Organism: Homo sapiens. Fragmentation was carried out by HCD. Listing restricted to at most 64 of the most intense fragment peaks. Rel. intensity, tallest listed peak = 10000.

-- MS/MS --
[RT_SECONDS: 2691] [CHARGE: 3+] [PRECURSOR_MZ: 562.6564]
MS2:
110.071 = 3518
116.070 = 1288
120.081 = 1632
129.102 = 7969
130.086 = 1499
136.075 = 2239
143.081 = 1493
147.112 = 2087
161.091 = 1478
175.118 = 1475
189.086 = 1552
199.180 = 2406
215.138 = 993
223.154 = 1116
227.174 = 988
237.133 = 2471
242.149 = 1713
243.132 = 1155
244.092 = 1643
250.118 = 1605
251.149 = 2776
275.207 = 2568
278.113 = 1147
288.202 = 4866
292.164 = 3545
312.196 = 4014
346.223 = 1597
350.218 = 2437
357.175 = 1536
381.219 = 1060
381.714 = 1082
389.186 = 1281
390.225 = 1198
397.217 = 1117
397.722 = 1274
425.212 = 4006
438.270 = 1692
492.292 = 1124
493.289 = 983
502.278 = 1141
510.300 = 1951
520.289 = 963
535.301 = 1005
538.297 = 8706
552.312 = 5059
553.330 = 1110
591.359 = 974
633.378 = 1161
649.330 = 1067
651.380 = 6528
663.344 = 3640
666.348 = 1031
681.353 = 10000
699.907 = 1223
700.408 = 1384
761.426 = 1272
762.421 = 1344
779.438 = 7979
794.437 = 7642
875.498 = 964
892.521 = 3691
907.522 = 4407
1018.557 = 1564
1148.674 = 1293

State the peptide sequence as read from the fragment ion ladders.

For precursor m/z 562.6564 and charge 3+: neutral mass 1684.947 Da.

From a start of water plus a proton (19.018), the y ions read from the C-terminal end:
y1 147.112: +128.094 = K
y2 275.207: +128.095 = K
y3 438.270: +163.063 = Y
y4 552.312: +114.042 = N
y5 681.353: +129.041 = E
y6 794.437: +113.084 = L/I
y7 907.522: +113.085 = L/I
y9 1148.674: +241.152 = perhaps L/I + Q (order unknown)
What remains between the final y ion and the whole peptide (MH+)? 537.28 = an unresolved gap

From a start of one proton (1.007), the b ions read from the N-terminal end:
b2 189.086: +188.079 = perhaps G + M, or S + T (order unknown)
b4 425.212: +236.126 = perhaps H + V (order unknown)
b5 538.297: +113.085 = L/I
b6 651.380: +113.083 = L/I
b7 779.438: +128.058 = Q
b8 892.521: +113.083 = L/I

The steps fix <188.079><236.126>LLQLLENYKK, where a mass stands for residues that they leave open. Read L as L or I.

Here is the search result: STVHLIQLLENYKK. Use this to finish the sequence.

188.079 = ST (calculated 188.080)
236.126 = VH (calculated 236.127)
Total: 1684.951 Da calculated, 1684.947 Da from the precursor.

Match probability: 0.99
Peak assignments:
y1+: 147.112
y2+: 275.207
y3+: 438.270
y4+: 552.312
y5+: 681.353
y6+: 794.437
y6++: 397.722
y7+: 907.522
y9+: 1148.674
y11++: 699.907
b2+: 189.086
b4+: 425.212
b5+: 538.297
b6+: 651.380
b7+: 779.438
b7++: 390.225
b8+: 892.521
y1-H2O+: 129.102
y1-NH3+: 130.086
y5-H2O+: 663.344
y8-NH3+: 1018.557
b5-H2O+: 520.289
b7-H2O+: 761.426
b7-H2O++: 381.219
b8-NH3+: 875.498
a2+: 161.091
a4+: 397.217
a5+: 510.300
int(LI-CO): 199.180
int(LE-CO): 215.138
int(HL-CO): 223.154
int(LI): 227.174
int(VH): 237.133
int(IQ): 242.149
int(LE): 243.132
int(EN): 244.092
int(NY-CO): 250.118
int(HL): 251.149
int(NY): 278.113
int(YK): 292.164
int(VHL): 350.218
int(LEN): 357.175
int(HLIQ): 492.292
imm. H: 110.071
imm. Y: 136.075
y11++ isotope: 700.408